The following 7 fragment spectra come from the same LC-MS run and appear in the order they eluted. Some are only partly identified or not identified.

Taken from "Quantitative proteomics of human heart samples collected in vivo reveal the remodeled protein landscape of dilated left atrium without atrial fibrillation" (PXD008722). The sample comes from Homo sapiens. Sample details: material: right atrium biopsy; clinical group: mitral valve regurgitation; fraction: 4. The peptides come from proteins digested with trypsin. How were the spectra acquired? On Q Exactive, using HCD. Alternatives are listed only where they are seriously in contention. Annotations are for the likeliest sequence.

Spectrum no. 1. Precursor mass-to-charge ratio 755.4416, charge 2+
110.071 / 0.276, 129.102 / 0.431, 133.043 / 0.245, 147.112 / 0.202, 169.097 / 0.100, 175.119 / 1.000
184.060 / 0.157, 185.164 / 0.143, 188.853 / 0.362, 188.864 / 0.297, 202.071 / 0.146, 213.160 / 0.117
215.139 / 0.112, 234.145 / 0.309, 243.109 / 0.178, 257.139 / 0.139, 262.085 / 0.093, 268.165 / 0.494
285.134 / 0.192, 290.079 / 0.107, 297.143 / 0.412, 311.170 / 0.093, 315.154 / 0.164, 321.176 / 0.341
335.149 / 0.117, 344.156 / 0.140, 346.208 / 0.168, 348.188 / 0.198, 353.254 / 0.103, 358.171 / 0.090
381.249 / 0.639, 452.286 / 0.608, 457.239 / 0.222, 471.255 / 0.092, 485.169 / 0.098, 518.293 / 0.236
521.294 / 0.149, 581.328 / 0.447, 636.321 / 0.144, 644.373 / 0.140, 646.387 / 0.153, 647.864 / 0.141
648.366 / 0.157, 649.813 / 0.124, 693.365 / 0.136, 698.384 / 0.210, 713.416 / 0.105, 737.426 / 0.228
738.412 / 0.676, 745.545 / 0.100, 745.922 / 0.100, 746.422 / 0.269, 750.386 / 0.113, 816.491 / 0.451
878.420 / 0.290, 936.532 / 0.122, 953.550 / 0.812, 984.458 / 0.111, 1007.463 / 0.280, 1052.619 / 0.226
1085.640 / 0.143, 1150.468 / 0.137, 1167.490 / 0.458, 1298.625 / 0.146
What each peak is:
* 953.550 = y9
* 816.491 = y8
* 129.102 = y1-H2O
* 234.145 = y2
* 110.071 = imm H
* 746.422 = p-NH3 2+
* 518.293 = y5
* 1052.619 = y10
* 457.239 = b4
* 698.384 = y13 2+
* 147.112 = y1
* 348.188 = y3
* 648.366 = y12 2+ 13C
* 646.387 = y6
* 647.864 = y12 2+
* 344.156 = internal TNQ
* 693.365 = b6
* 936.532 = y9-NH3
* 750.386 = b7
* 215.139 = b2
* 745.922 = p-H2O 2+
* 311.170 = b3-H2O
Call: ITNQVHGLKGLNSK via the M+1 peak
Estimated confidence: probable, 90%

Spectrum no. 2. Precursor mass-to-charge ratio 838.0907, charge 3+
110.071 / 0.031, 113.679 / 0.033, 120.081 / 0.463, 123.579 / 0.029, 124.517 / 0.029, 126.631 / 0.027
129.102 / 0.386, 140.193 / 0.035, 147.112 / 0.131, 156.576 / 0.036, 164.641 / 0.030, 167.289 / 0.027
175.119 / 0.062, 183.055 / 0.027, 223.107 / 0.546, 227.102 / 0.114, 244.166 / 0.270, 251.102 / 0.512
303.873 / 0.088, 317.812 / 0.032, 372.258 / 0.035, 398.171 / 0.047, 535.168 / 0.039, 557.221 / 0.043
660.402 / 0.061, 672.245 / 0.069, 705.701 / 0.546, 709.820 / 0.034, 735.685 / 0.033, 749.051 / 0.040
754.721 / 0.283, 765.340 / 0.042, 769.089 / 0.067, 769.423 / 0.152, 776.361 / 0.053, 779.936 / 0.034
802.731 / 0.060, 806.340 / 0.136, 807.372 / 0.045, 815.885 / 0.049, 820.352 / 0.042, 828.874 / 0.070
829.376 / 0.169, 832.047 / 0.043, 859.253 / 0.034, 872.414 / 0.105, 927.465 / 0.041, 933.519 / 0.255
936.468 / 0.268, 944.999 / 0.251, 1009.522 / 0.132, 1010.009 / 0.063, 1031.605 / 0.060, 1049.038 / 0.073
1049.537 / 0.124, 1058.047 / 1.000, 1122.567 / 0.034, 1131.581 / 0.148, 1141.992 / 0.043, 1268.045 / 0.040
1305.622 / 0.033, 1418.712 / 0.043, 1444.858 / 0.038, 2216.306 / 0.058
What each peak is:
* 1058.047 = y19 2+
* 223.107 = a2
* 705.701 = y19 3+
* 251.102 = b2
* 120.081 = imm F
* 129.102 = y1-H2O
* 754.721 = y20 3+
* 244.166 = y2
* 944.999 = y17 2+
* 1131.581 = y20 2+
* 1009.522 = y18 2+
* 147.112 = y1
* 1049.537 = y19-NH3 2+
* 227.102 = internal PE
* 1049.038 = y19-H2O 2+
* 672.245 = internal PESQN[Deamidated]D
* 1031.605 = y9
* 398.171 = b3
* 557.221 = internal PESQN[Deamidated]
* 372.258 = y3
* 779.936 = y14 2+
* 1122.567 = y20-H2O 2+
Call: SYFPESQN[Deamidated]DVGKQSTKETLKPK
Estimated confidence: uncertain, 55%
Lower-ranked matches: SYFPESQ[Deamidated]NDVGKQSTKETLKPK - outside chance, 25%; SYFPESQNDVGKQ[Deamidated]STKETLKPK - outside chance, 5%

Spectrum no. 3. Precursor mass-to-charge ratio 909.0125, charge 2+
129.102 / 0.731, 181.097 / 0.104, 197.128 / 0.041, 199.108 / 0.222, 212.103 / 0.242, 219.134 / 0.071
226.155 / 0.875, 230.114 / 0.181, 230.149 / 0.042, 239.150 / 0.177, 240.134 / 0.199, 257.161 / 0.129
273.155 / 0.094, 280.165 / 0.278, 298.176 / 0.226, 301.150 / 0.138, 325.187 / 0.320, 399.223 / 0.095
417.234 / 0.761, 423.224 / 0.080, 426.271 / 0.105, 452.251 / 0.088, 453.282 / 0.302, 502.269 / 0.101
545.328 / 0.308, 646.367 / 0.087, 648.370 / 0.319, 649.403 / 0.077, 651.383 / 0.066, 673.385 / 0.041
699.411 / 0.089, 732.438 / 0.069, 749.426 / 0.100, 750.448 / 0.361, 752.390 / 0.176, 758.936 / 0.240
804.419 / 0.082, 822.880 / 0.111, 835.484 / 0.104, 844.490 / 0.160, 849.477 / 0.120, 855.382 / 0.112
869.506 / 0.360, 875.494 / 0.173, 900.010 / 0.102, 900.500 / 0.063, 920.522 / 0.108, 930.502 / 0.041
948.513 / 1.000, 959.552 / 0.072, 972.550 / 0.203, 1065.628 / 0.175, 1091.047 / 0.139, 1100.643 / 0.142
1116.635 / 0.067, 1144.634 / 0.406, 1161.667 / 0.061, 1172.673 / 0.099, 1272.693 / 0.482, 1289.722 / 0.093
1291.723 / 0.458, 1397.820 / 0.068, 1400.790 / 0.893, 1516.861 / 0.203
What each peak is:
* 948.513 = b10
* 1400.790 = b14
* 226.155 = internal PK
* 417.234 = y4
* 1272.693 = b13
* 1291.723 = y12
* 1144.634 = b12
* 869.506 = y8
* 325.187 = internal PVQ
* 648.370 = internal PKPEPV
* 545.328 = y5
* 453.282 = internal PVQK
* 280.165 = internal PTV-H2O
* 212.103 = b3-H2O
* 758.936 = y14 2+
* 298.176 = internal PTV
* 199.108 = internal PT
* 1516.861 = y14
* 240.134 = internal AAP
* 230.114 = b3
* 752.390 = b8
* 1065.628 = y10
* 301.150 = b4
* 257.161 = internal QK
* 849.477 = b17 2+
* 920.522 = a10
* 426.271 = internal KPTV
* 181.097 = internal PT-H2O
* 900.010 = p-H2O 2+
* 749.426 = b15 2+
* 399.223 = y4-H2O
* 273.155 = a4
* 452.251 = internal PKPE
* 646.367 = y12 2+
* 423.224 = internal PEPV
* 649.403 = internal PVPVQK
* 219.134 = y2
* 1116.635 = a12
* 651.383 = internal PVQKPT
* 900.500 = p-NH3 2+
* 930.502 = b10-H2O
* 197.128 = internal PV
* 673.385 = y6
Call: ASAAPKPEPVPVQKPTVT
Estimated confidence: secure, 99%
Precursor mass error: +0.5 ppm; Peptide ends: one end was not made by the enzyme

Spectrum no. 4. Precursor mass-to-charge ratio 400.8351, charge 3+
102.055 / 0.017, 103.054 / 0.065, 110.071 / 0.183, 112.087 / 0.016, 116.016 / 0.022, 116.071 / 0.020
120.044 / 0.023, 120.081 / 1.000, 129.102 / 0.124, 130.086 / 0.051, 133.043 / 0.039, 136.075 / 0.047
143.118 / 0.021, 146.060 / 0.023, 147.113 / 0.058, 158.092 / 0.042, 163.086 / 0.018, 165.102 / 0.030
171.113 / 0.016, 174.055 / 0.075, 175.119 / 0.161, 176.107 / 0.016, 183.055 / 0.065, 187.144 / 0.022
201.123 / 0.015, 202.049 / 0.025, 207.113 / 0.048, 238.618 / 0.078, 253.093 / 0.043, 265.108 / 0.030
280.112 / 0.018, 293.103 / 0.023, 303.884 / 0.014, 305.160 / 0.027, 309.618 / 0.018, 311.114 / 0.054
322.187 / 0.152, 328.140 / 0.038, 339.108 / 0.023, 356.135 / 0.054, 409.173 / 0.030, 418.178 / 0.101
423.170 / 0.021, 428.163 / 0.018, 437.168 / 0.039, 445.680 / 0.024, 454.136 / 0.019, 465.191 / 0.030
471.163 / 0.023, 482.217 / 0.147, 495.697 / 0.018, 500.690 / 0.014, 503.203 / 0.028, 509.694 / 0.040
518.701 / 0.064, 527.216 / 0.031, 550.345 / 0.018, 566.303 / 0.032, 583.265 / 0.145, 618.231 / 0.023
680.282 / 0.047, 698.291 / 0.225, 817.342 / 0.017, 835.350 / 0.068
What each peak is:
* 120.081 = imm F
* 698.291 = y5
* 110.071 = imm H
* 175.119 = y1
* 322.187 = y2
* 482.217 = y3
* 583.265 = y4
* 418.178 = y6 2+
* 835.350 = y6
* 518.701 = y7-NH3 2+
* 356.135 = internal W[Dioxidation]H
* 680.282 = y5-H2O
* 253.093 = internal HD
* 158.092 = y1-NH3
* 133.043 = imm C(cam)
* 328.140 = internal W[Dioxidation]H-CO
* 527.216 = y7 2+
* 465.191 = y3-NH3
* 409.173 = y6-H2O 2+
* 503.203 = b3
* 305.160 = y2-NH3
* 471.163 = internal W[Dioxidation]HD
* 618.231 = b4
* 309.618 = b4 2+
* 817.342 = y6-H2O
* 112.087 = imm R-NH3
Call: FW[Dioxidation]HDTC[Carbamidomethyl]FR
Estimated confidence: probable, 90%
Precursor mass error: +1.4 ppm

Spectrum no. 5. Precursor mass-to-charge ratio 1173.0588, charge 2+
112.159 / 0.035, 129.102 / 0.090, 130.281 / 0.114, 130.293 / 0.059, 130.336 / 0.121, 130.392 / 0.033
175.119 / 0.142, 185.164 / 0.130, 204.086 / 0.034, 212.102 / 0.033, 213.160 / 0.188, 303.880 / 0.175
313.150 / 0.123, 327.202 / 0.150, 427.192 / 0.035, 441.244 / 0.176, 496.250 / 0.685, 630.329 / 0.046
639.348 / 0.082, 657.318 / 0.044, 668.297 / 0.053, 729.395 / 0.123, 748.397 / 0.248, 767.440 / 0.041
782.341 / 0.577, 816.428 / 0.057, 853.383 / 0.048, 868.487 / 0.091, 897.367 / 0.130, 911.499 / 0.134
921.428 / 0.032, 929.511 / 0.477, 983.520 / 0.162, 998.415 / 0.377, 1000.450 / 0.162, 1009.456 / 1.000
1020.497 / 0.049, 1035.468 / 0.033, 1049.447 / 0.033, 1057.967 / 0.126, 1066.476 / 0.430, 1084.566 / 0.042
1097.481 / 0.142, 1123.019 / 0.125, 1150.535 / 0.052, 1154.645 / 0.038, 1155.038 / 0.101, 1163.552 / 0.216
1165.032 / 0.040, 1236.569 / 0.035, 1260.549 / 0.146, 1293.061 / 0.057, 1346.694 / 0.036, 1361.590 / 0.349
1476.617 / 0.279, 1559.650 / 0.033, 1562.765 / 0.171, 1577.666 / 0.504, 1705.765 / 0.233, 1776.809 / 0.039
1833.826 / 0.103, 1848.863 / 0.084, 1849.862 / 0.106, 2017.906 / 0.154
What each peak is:
* 1009.456 = y19 2+
* 496.250 = y4
* 782.341 = y7
* 1577.666 = y14
* 1066.476 = y20 2+
* 998.415 = y9
* 1361.590 = y12
* 1476.617 = y13
* 1705.765 = y15
* 1163.552 = p-H2O 2+
* 213.160 = b2
* 441.244 = internal PSGAK
* 1562.765 = b15
* 1000.450 = y19-H2O 2+
* 983.520 = b10
* 2017.906 = y19
* 327.202 = b3
* 1260.549 = y11
* 175.119 = y1
* 1097.481 = y10
* 897.367 = y8
* 185.164 = a2
* 1057.967 = y20-NH3 2+
* 1123.019 = y21 2+
* 313.150 = internal PSGA
* 1849.862 = b18 13C
* 1833.826 = y17
* 868.487 = b9
* 1848.863 = b18
* 639.348 = b7
* 668.297 = y6
* 853.383 = y15 2+
* 1084.566 = b11
* 767.440 = b8
* 1776.809 = y16
* 1346.694 = b13
* 1559.650 = y14-H2O
* 212.102 = internal NP
Call: VLNPSGAKTDTYVTDNGDGTYR via the M+1 peak
Estimated confidence: secure, 99%

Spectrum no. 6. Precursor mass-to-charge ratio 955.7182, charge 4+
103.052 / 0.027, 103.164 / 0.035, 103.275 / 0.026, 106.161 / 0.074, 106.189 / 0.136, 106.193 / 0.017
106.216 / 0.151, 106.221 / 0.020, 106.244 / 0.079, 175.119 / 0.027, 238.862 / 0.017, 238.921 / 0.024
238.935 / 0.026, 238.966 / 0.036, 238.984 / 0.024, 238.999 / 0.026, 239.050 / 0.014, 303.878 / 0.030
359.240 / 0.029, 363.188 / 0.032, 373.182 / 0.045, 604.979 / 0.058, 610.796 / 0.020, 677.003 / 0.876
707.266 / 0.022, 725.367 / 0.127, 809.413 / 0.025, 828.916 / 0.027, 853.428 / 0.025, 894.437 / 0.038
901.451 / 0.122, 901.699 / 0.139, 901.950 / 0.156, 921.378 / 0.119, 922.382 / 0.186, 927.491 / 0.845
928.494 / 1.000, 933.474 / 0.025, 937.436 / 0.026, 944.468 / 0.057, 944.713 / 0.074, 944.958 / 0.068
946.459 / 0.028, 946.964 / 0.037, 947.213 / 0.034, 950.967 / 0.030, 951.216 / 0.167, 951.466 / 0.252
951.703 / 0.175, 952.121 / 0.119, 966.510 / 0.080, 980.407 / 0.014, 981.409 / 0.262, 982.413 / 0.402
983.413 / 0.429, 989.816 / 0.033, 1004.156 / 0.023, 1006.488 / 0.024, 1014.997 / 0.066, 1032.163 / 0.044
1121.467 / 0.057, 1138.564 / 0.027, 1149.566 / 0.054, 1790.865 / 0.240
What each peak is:
* 677.003 = b17 3+
* 951.466 = p-NH3 4+ 13C
* 1790.865 = y17
* 951.216 = p-NH3 4+
* 901.950 = y32 4+ 13C2
* 901.699 = y32 4+ 13C
* 725.367 = y7
* 901.451 = y32 4+
* 966.510 = y9
* 1014.997 = b17 2+
* 1149.566 = y31 3+
* 373.182 = b3
* 1032.163 = b27 3+
* 894.437 = b23 3+
* 363.188 = y7 2+
* 950.967 = p-H2O 4+
* 175.119 = y1
* 1138.564 = y11
* 853.428 = y8
* 809.413 = b7
* 1006.488 = b17-NH3 2+
* 1004.156 = y27 3+
Call: TDRPLPENPYHSRPRPDPSPEIEGDLQPATHGSR via the M+1 peak
Estimated confidence: outside chance, 30%
Lower-ranked matches: TDRPLPEN[Deamidated]PYHSRPRPDPSPEIEGDLQPATHGSR - outside chance, 10%

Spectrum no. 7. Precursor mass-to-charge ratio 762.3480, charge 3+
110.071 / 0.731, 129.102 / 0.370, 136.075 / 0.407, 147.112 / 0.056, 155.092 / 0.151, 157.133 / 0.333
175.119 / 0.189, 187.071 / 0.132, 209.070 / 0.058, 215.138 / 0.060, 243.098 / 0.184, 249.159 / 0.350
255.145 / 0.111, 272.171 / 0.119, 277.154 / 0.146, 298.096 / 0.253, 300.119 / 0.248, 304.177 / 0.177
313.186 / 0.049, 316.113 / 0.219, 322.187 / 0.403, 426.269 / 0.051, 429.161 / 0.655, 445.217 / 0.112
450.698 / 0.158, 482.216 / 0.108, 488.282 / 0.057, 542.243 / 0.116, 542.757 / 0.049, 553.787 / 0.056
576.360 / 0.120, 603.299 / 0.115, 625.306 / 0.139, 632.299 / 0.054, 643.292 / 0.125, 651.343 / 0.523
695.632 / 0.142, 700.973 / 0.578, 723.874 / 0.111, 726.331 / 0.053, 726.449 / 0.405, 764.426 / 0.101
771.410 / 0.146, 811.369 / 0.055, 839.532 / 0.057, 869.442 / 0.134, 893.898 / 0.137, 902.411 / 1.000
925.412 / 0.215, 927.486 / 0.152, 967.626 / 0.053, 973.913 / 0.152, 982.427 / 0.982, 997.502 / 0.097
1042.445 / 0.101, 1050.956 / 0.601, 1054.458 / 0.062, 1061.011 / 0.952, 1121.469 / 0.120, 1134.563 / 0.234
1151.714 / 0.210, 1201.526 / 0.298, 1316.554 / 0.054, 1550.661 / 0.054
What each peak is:
* 902.411 = y14 2+
* 982.427 = y15 2+
* 110.071 = imm H
* 1050.956 = y16 2+
* 700.973 = y16 3+
* 136.075 = imm Y
* 322.187 = b3
* 157.133 = a2
* 1201.526 = y9
* 298.096 = internal HC[Carbamidomethyl]
* 925.412 = y7
* 175.119 = y1
* 304.177 = b3-H2O
* 973.913 = y15-NH3 2+
* 625.306 = y4
* 893.898 = y14-NH3 2+
* 187.071 = internal GE
* 272.171 = y2
* 603.299 = internal PRPHD
* 445.217 = y3-NH3
* 255.145 = y2-NH3
* 482.216 = b4
* 1042.445 = y16-NH3 2+
* 1054.458 = y8
* 811.369 = y6
* 1550.661 = y12
* 1316.554 = y10
* 542.757 = b9 2+
Call: AIHC[Carbamidomethyl]PRPHDFENGEYW[Trp->Kynurenin]PR
Estimated confidence: probable, 90%
Precursor mass error: -0.5 ppm